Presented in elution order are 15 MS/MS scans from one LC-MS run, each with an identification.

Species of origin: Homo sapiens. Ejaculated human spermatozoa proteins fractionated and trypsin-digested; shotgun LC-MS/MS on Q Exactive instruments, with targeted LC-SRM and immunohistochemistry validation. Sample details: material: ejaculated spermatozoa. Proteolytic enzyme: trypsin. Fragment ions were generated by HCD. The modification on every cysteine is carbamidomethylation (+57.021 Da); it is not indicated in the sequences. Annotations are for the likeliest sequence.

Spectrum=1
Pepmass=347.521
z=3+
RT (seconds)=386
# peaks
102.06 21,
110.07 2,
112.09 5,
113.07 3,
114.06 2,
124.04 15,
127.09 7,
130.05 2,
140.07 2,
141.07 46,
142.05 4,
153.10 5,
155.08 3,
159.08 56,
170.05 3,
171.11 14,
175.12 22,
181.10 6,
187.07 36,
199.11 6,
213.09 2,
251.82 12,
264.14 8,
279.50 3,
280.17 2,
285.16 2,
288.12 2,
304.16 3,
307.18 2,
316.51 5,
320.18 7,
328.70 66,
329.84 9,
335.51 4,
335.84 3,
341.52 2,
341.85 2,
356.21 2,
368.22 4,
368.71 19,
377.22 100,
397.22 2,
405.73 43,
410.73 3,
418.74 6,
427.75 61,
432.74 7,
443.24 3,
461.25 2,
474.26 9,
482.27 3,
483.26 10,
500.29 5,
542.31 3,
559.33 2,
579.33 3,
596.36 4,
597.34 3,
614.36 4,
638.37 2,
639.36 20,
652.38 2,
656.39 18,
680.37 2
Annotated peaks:
175.12 y1
304.16 y2
559.33 y4
280.17 y4++
656.39 y5
328.70 y5++
377.22 y6++
251.82 y6+++
427.75 y7++
187.07 b2
288.12 b3
443.24 y3-NH3
542.31 y4-NH3
638.37 y5-H2O
639.36 y5-NH3
320.18 y5-NH3++
368.22 y6-H2O++
368.71 y6-NH3++
418.74 y7-H2O++
483.26 y8-H2O++
159.08 a2
341.52 prec-H2O+++
171.11 TP-CO internal
181.10 TP-H2O internal
199.11 TP internal
482.27 PVRE internal
579.33 PPVRE internal
102.06 immonium E
112.09 immonium R-NH3
341.85 prec-H2O+++ M+1
Best match: GETPPVRER
Posterior probability: 99%
Competing matches: -
Mods: none
Intensity explained: 70%
Observed mass: 1039.541 Da

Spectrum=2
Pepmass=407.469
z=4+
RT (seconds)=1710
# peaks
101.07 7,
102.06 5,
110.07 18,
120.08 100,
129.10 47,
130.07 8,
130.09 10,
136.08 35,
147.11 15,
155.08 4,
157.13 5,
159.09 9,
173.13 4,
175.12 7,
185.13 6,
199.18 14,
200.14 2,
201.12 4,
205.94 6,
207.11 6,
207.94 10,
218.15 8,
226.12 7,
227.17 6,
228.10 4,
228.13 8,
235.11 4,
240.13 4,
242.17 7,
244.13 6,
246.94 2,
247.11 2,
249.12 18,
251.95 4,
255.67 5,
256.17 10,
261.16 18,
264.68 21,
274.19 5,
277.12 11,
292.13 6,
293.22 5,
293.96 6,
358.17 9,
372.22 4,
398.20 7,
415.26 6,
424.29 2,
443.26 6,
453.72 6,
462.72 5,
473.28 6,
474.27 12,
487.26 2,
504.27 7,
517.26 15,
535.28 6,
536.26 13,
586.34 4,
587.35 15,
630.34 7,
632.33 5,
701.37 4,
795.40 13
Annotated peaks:
147.11 y1
261.16 y2
504.27 y4
632.33 y5
795.40 y6
398.20 y6++
462.72 y7++
536.26 y8++
443.26 b4
129.10 y1-H2O
130.09 y1-NH3
244.13 y2-NH3
358.17 y3-H2O
487.26 y4-NH3
453.72 y7-H2O++
415.26 a4
101.07 immonium Q
102.06 immonium E
120.08 immonium F
136.08 immonium Y
Best match: LKNSLFEYQKN[Deamidated]NK
Posterior probability: 90%
Competing matches: -
Mods: deamidation on N11
Intensity explained: 50%
Organism: Homo sapiens
Observed mass: 1625.847 Da

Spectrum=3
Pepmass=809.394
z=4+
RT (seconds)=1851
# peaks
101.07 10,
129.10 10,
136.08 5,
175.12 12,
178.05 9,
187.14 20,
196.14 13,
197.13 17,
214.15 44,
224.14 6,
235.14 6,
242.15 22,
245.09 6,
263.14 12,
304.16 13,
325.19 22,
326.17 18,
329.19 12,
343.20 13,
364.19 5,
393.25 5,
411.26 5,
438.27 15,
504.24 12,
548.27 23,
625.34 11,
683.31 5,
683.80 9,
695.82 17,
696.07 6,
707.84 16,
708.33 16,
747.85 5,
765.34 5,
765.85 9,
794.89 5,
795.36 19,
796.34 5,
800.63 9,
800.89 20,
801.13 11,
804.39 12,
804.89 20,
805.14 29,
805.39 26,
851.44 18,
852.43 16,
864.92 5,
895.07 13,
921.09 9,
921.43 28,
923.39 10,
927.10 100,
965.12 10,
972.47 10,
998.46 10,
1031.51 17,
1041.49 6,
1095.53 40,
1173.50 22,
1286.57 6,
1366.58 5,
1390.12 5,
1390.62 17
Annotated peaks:
175.12 y1
304.16 y2
708.33 y6
795.36 y7
923.39 y8
1173.50 y10
1286.57 y11
707.84 y12++
800.89 y14++
864.92 y15++
972.47 y17++
1390.12 y24++
927.10 y24+++
998.46 y26+++
242.15 b2
343.20 b3
1031.51 b18++
224.14 b2-H2O
325.19 b3-H2O
326.17 b3-NH3
438.27 b4-H2O
101.07 a1
214.15 a2
804.89 prec-H2O++++
805.14 prec-NH3++++
364.19 ISY internal
136.08 immonium Y
805.39 prec-NH3++++ M+1
Best match: QITIPSQEQEHSQKAN[Deamidated]KISYQSSSTEER
Posterior probability: 98%
Competing matches: -
Mods: deamidation on N16
Intensity explained: 55%
Organism: Homo sapiens
Observed mass: 3233.547 Da

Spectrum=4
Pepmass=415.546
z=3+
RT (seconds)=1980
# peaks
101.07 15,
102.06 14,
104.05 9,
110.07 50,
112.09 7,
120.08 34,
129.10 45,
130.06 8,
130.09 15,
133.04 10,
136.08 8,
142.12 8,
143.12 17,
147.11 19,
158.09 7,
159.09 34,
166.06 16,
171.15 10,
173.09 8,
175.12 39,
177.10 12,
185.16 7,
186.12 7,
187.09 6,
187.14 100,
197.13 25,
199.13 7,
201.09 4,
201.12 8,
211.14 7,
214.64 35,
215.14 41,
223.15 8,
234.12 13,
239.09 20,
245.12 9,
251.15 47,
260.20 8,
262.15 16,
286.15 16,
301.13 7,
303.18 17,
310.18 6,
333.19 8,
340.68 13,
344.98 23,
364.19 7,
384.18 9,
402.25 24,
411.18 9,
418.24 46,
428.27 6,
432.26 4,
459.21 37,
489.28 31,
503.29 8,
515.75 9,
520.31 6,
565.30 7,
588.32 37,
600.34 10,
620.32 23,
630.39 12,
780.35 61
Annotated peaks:
175.12 y1
262.15 y2
418.24 y4
489.28 y5
620.32 y6
780.35 y7
459.21 y8++
515.75 y9++
215.14 b2
158.09 y1-NH3
245.12 y2-NH3
197.13 b2-H2O
187.14 a2
223.15 LH-CO internal
251.15 LH internal
411.18 LHC internal
104.05 immonium M
110.07 immonium H
112.09 immonium R-NH3
133.04 immonium C(cam)
Best match: TLLHCMAGVSR
Posterior probability: 99%
Competing matches: -
Mods: only the fixed ones
Intensity explained: 49%
Organism: Homo sapiens
Observed mass: 1243.616 Da

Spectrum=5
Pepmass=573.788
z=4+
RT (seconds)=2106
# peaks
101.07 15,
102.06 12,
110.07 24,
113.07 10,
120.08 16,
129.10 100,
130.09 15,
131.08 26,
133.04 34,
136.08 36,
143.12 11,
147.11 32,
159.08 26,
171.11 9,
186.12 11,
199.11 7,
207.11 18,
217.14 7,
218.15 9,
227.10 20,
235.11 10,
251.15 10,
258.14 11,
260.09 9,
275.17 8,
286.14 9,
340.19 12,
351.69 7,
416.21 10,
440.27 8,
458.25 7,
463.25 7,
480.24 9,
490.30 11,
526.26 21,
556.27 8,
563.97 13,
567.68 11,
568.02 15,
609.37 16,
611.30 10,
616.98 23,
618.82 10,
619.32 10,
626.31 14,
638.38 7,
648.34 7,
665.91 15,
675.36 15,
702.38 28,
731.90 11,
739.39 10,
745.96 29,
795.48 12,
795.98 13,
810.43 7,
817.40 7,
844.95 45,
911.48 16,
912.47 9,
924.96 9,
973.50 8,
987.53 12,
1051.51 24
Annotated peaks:
147.11 y1
490.30 y4
702.38 y6
351.69 y6++
817.40 y7
1051.51 y9
526.26 y9++
618.82 y11++
675.36 y12++
731.90 y13++
844.95 y15++
924.96 y16++
616.98 y16+++
159.08 b2
129.10 y1-H2O
130.09 y1-NH3
131.08 a2
260.09 SN[Deamidated]G internal
286.14 N[Deamidated]GL internal
340.19 PEI internal
556.27 PDSQK internal
638.38 PEILGK internal
101.07 immonium Q
102.06 immonium E
110.07 immonium H
133.04 immonium C(cam)
619.32 y11++ M+1
Best match: ASN[Deamidated]GLCPEILGKPHDPDSQKK
Posterior probability: 99%
Competing matches: -
Mods: deamidation on N3
Intensity explained: 55%
Organism: Homo sapiens
Observed mass: 2291.123 Da

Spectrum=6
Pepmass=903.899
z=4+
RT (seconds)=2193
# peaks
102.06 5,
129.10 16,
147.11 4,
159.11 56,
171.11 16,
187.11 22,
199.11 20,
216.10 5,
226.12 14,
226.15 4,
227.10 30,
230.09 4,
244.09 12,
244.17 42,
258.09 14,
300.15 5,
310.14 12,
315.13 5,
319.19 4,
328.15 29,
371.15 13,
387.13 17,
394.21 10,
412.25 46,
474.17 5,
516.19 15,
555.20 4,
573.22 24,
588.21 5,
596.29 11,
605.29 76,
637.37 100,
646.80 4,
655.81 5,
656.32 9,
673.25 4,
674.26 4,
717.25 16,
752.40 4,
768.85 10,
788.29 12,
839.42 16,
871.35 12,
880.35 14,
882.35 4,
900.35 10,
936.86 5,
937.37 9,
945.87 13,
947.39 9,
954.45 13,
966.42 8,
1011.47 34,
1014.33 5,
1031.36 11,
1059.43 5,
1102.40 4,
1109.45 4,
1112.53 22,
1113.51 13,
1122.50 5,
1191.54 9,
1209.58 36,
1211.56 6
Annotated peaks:
147.11 y1
244.17 y2
412.25 y4
637.37 y6
319.19 y6++
752.40 y7
839.42 y8
954.45 y9
1011.47 y10
1112.53 y11
1209.58 y12
605.29 y12++
655.81 y13++
768.85 y15++
187.11 b2
129.10 y1-H2O
226.15 y2-H2O
596.29 y12-H2O++
646.80 y13-H2O++
159.11 a2
171.11 TP-CO internal
199.11 TP internal
216.10 NE-CO internal
226.12 PQ internal
227.10 PE internal
230.09 PC-CO internal
244.09 NE internal
258.09 PC internal
300.15 TPT internal
310.14 PET-H2O internal
315.13 NEA internal
328.15 PET internal
371.15 PTGD internal
387.13 PCE internal
394.21 PQPA internal
474.17 PCES internal
573.22 PTGDSD internal
588.21 PCESN internal
717.25 PCESNE internal
102.06 immonium E
Best match: SVPCESNEANEANEANKTMPETPTGDSDPQPAPK
Posterior probability: 90%
Competing matches: -
Mods: only the fixed ones
Intensity explained: 80%
Organism: Homo sapiens
Observed mass: 3611.567 Da

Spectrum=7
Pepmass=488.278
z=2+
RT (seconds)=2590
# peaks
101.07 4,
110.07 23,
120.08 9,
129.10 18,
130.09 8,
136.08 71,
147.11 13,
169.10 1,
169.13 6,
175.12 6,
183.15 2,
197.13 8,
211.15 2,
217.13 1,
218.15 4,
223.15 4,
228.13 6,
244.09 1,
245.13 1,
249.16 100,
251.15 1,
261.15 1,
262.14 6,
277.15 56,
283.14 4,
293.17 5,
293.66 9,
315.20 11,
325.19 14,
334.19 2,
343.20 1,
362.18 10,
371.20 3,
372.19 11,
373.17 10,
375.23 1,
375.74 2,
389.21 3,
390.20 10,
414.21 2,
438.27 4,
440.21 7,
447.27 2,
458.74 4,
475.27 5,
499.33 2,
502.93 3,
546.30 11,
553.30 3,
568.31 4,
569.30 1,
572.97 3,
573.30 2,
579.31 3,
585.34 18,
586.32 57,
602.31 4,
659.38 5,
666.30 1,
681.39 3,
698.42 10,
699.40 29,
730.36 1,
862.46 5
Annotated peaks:
147.11 y1
262.14 y2
390.20 y3
586.32 y5
293.66 y5++
699.40 y6
862.46 y7
277.15 b2
129.10 y1-H2O
130.09 y1-NH3
372.19 y3-H2O
373.17 y3-NH3
569.30 y5-NH3
249.16 a2
169.13 PV-CO internal
183.15 LP-CO internal
197.13 PV internal
211.15 LP internal
228.13 VQ internal
244.09 QN[Deamidated] internal
325.19 PVQ internal
438.27 LPVQ internal
440.21 PVQN[Deamidated] internal
101.07 immonium Q
136.08 immonium Y
Best match: LYLPVQN[Deamidated]K
Posterior probability: 95%
Competing matches: -
Mods: deamidation on N7
Intensity explained: 72%
Organism: Homo sapiens
Observed mass: 974.541 Da

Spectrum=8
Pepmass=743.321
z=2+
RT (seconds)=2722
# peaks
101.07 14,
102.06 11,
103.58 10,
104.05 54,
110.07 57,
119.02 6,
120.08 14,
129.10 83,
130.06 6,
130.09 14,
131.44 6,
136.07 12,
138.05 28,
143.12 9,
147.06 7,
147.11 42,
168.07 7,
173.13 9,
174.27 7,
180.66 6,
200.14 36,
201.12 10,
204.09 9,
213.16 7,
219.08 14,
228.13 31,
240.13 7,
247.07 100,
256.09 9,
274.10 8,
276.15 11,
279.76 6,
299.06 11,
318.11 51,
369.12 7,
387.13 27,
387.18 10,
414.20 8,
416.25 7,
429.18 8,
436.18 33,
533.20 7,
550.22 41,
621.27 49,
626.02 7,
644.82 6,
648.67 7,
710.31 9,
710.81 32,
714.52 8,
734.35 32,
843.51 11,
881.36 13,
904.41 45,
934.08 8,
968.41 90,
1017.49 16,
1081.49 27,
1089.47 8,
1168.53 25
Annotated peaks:
147.11 y1
276.15 y2
436.18 y3
550.22 y4
621.27 y5
734.35 y6
968.41 y8
1081.49 y9
1168.53 y10
247.07 b2
318.11 b3
129.10 y1-H2O
130.09 y1-NH3
533.20 y4-NH3
904.41 y8-CH4SO
387.13 b4-H2O
219.08 a2
173.13 SL-CO internal
201.12 SL internal
256.09 DAS-H2O internal
274.10 DAS internal
387.18 DASL internal
102.06 immonium E
104.05 immonium M
Best match: MDASLSM[Oxidation]LANCEK
Posterior probability: 99%
Competing matches: -
Mods: oxidation on M7
Intensity explained: 64%
Organism: Homo sapiens
Observed mass: 1484.627 Da

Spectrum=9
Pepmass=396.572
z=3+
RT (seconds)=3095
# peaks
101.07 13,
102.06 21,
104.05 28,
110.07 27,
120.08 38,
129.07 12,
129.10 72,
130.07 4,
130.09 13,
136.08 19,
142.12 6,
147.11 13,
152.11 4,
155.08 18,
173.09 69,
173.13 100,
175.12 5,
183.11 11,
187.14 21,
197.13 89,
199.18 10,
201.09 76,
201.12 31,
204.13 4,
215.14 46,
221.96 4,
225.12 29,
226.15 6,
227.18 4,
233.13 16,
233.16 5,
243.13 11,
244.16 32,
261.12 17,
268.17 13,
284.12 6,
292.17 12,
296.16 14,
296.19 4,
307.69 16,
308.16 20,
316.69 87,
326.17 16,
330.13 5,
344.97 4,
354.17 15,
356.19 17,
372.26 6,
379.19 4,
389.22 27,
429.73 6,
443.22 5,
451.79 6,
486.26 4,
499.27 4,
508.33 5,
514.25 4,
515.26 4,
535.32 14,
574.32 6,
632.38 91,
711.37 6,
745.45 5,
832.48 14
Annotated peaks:
147.11 y1
244.16 y2
372.26 y3
535.32 y4
268.17 y4++
632.38 y5
316.69 y5++
745.45 y6
832.48 y7
243.13 b2
129.10 y1-H2O
130.09 y1-NH3
226.15 y2-H2O
225.12 b2-H2O
102.06 a1
215.14 a2
389.22 PYK internal
136.08 immonium Y
Best match: ELISLPYKPK
Posterior probability: 99%
Competing matches: -
Mods: none
Intensity explained: 40%
Organism: Homo sapiens
Observed mass: 1186.694 Da

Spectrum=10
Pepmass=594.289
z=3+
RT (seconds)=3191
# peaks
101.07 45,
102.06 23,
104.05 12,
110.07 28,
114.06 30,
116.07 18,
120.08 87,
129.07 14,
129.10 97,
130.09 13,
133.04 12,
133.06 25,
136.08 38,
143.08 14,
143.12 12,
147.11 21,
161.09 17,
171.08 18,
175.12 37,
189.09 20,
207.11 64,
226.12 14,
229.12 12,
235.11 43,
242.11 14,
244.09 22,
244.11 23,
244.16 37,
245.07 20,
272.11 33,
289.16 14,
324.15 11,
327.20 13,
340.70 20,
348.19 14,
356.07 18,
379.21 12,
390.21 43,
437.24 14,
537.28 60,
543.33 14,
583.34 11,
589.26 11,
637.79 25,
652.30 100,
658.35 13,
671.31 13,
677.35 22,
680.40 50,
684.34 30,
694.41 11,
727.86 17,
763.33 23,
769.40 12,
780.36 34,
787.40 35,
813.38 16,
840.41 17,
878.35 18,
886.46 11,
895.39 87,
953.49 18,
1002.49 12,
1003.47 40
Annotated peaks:
175.12 y1
289.16 y2
390.21 y3
537.28 y4
652.30 y5
780.36 y6
895.39 y7
543.33 b5
658.35 b6
787.40 b7
763.33 y6-NH3
207.11 b4-NH3++
101.07 immonium Q
102.06 immonium E
104.05 immonium M
120.08 immonium F
Best match: MKGLIDEVN[Deamidated]QDFTNR
Posterior probability: 95%
Competing matches: -
Mods: deamidation on N9
Intensity explained: 40%
Organism: Homo sapiens
Observed mass: 1779.845 Da

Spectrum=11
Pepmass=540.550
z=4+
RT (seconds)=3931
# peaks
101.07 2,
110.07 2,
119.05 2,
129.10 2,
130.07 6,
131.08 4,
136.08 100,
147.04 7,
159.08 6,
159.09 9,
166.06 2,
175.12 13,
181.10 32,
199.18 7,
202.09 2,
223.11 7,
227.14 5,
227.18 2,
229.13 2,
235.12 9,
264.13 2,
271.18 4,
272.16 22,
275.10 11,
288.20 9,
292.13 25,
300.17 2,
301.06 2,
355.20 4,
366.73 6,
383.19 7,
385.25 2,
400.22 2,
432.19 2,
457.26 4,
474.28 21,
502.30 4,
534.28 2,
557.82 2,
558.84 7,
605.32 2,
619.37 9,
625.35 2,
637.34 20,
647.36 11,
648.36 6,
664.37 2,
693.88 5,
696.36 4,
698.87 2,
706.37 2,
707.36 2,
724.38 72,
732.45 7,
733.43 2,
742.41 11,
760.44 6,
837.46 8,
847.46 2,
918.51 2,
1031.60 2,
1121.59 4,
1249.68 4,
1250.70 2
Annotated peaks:
175.12 y1
288.20 y2
474.28 y3
637.34 y4
724.38 y5
837.46 y6
625.35 y10++
693.88 y11++
742.41 y12++
292.13 b2
605.32 b11++
271.18 y2-NH3
457.26 y3-NH3
229.13 y3-NH3++
706.37 y5-H2O
707.36 y5-NH3
275.10 b2-NH3
432.19 b4-H2O
264.13 a2
131.08 SA-CO internal
159.08 SA internal
199.18 LL-CO internal
227.18 LL internal
235.12 PH internal
272.16 SAL internal
300.17 WI internal
400.22 QSAL internal
534.28 PHKGN internal
647.36 PHKGNI internal
101.07 immonium Q
110.07 immonium H
136.08 immonium Y
159.09 immonium W
Best match: YQSALLPHKGNILSYWIR
Posterior probability: 99%
Competing matches: -
Mods: none
Intensity explained: 72%
Organism: Homo sapiens
Observed mass: 2158.171 Da

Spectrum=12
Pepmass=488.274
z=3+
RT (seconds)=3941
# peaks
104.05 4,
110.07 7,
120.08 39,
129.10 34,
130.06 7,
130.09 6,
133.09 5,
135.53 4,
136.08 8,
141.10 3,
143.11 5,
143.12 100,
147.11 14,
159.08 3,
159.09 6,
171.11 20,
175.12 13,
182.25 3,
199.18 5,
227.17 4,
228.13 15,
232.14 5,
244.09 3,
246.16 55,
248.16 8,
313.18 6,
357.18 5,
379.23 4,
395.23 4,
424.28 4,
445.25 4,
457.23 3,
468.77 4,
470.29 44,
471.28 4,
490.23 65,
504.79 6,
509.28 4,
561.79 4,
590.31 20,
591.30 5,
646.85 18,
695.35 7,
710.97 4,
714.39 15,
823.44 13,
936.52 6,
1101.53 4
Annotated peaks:
147.11 y1
248.16 y2
395.23 y3
509.28 y4
695.35 y5
823.44 y6
936.52 y7
468.77 y7++
561.79 y9++
590.31 y10++
646.85 y11++
171.11 b2
129.10 y1-H2O
130.09 y1-NH3
143.12 a2
199.18 IL-CO internal
227.17 IL internal
244.09 GN[Deamidated]A internal
357.18 LGN[Deamidated]A internal
120.08 immonium F
159.09 immonium W
Best match: GILGN[Deamidated]AIKWNFTK
Posterior probability: 99%
Competing matches: -
Mods: deamidation on N5
Intensity explained: 51%
Organism: Homo sapiens
Observed mass: 1461.800 Da

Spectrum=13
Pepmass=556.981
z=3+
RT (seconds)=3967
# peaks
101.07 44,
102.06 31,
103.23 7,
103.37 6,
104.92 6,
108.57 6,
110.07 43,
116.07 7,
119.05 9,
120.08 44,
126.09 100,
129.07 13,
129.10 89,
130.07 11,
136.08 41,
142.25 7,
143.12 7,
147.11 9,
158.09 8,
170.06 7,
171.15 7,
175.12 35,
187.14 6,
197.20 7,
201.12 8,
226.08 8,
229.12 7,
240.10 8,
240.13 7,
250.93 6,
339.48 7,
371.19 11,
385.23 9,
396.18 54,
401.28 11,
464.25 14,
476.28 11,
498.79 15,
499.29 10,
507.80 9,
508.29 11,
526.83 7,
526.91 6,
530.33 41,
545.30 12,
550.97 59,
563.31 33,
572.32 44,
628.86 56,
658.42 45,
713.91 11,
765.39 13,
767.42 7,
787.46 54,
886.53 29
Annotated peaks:
175.12 y1
401.28 y3
530.33 y4
658.42 y5
787.46 y6
886.53 y7
507.80 y8++
572.32 y9++
628.86 y10++
158.09 y1-NH3
385.23 y6-H2O++
498.79 y8-H2O++
499.29 y8-NH3++
563.31 y9-H2O++
396.18 b3-NH3
508.29 b4-H2O
765.39 b6-H2O
550.97 prec-H2O+++
201.12 VE-CO internal
229.12 VE internal
101.07 immonium Q
102.06 immonium E
Best match: [Acetyl]-QNKLEQVEKELLR
Posterior probability: 85%
Competing matches: QNK[Acetyl]LEQVEKELLR (prob. 15%)
Mods: acetylation on the N-terminus
Intensity explained: 53%
Organism: Homo sapiens
Observed mass: 1667.921 Da

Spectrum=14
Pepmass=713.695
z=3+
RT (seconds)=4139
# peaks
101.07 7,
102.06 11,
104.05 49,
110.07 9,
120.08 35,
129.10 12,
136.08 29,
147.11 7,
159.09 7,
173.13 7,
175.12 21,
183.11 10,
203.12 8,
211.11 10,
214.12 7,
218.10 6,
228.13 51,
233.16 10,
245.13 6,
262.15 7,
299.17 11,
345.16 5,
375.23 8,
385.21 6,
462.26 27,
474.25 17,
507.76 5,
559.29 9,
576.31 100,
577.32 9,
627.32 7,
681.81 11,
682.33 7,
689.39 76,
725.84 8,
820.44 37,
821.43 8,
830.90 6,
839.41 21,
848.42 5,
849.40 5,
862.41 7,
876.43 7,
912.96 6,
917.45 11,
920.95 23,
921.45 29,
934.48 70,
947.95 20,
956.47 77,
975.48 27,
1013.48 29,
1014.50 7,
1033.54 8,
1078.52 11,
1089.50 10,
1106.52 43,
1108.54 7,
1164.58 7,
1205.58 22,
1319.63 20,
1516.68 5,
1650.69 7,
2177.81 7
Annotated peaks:
175.12 y1
262.15 y2
375.23 y3
462.26 y4
576.31 y5
689.39 y6
820.44 y7
934.48 y8
1033.54 y9
1164.58 y10
920.95 y15++
956.47 y16++
1013.48 y17++
228.13 b2
299.17 b3
876.43 b7
975.48 b8
1106.52 b9
1205.58 b10
1319.63 b11
725.84 b12++
839.41 b14++
245.13 y2-NH3
559.29 y5-NH3
917.45 y8-NH3
947.95 y16-NH3++
211.11 b2-NH3
1089.50 b9-NH3
830.90 b14-NH3++
848.42 a7
1078.52 a9
214.12 VN internal
345.16 MVN internal
102.06 immonium E
104.05 immonium M
136.08 immonium Y
921.45 y15++ M+1
Best match: LNAYEREVMVNMLNSLSR
Posterior probability: 99%
Competing matches: -
Mods: none
Intensity explained: 79%
Organism: Homo sapiens
Observed mass: 2138.063 Da

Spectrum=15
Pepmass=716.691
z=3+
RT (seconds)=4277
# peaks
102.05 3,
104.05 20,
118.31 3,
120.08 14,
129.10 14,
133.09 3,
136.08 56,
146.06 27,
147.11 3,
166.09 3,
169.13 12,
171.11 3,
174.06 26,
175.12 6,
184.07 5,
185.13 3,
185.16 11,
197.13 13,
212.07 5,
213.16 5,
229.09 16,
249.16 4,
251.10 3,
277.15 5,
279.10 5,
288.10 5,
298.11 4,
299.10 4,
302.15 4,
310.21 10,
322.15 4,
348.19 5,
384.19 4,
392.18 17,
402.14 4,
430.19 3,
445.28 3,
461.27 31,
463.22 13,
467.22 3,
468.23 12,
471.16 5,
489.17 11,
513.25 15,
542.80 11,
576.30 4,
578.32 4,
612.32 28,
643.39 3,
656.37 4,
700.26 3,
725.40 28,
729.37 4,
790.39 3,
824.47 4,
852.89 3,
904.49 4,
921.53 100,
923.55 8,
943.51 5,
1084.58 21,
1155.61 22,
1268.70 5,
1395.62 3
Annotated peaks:
175.12 y1
513.25 y4
612.32 y5
725.40 y6
824.47 y7
921.53 y8
461.27 y8++
1084.58 y9
542.80 y9++
1155.61 y10
578.32 y10++
1268.70 y11
174.06 b1
288.10 b2
402.14 b3
489.17 b4
904.49 y8-NH3
471.16 b4-H2O
700.26 b6-NH3
146.06 a1
169.13 PV-CO internal
185.13 LA internal
185.16 VI-CO internal
197.13 PV internal
213.16 VI internal
229.09 NN internal
249.16 YL-CO internal
251.10 DY-CO internal
277.15 YL internal
279.10 DY internal
310.21 PVI internal
348.19 YLA internal
392.18 LDY internal
430.19 NSLD internal
463.22 DYLA internal
104.05 immonium M
136.08 immonium Y
Best match: [Acetyl]-MNNSLDYLAYPVIVSNHR
Posterior probability: 99%
Competing matches: -
Mods: acetylation on the N-terminus
Intensity explained: 81%
Organism: Homo sapiens
Observed mass: 2147.051 Da